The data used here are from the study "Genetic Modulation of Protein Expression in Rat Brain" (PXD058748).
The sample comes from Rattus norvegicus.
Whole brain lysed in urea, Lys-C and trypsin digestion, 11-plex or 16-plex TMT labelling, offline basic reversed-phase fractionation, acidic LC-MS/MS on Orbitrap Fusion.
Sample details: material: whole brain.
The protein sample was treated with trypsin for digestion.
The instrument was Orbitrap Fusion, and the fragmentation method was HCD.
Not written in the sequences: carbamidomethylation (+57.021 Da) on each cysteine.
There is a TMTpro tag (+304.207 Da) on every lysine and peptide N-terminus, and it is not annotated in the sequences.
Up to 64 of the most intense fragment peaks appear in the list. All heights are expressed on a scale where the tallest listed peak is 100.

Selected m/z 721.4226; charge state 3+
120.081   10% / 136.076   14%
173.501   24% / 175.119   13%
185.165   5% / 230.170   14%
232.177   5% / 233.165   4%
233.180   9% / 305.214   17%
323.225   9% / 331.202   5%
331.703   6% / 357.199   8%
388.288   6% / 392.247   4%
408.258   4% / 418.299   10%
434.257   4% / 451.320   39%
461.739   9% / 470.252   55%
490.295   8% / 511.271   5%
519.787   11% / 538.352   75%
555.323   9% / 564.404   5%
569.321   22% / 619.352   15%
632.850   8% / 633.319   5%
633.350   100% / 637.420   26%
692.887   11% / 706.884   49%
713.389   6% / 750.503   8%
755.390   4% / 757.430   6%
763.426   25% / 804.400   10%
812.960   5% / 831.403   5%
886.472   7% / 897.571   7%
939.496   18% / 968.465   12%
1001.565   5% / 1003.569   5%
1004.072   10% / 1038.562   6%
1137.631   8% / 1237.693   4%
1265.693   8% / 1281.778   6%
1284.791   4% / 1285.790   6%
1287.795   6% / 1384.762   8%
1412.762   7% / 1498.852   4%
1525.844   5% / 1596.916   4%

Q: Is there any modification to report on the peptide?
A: Modifications to report: none.

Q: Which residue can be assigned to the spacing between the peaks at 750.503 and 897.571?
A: Taking the difference yields 147.068, in agreement with phenylalanine (F), residue mass 147.068.

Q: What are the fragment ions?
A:
633.35 → b8²⁺
538.35 → y2
470.25 → b5²⁺
706.88 → b9²⁺
451.32 → y1
637.42 → y3
763.43 → b10²⁺
569.32 → b7²⁺
939.50 → b5
305.21 → cleaved tag
519.79 → b6²⁺
120.08 → imm. F
461.74 → b5-NH3²⁺
1137.63 → b7
750.50 → y4
1265.69 → b8
1384.76 → a9
897.57 → y5
1412.76 → b9
1038.56 → b6
511.27 → b6-NH3²⁺
812.96 → b11²⁺
1525.84 → b10
1237.69 → a8

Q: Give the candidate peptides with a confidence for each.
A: HRPEDVVQFLVSK, probability 0.99

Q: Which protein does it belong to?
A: HCLS1-binding protein 3 (RGD1311331_predicted, A6HAL7), residues 57 to 69 (shared; other genes: 1).

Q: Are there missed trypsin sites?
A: Zero missed sites.

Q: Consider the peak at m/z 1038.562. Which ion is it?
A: The signal at m/z 1038.562 is annotated b6: the first 6 residues (HRPEDV), charge 1+.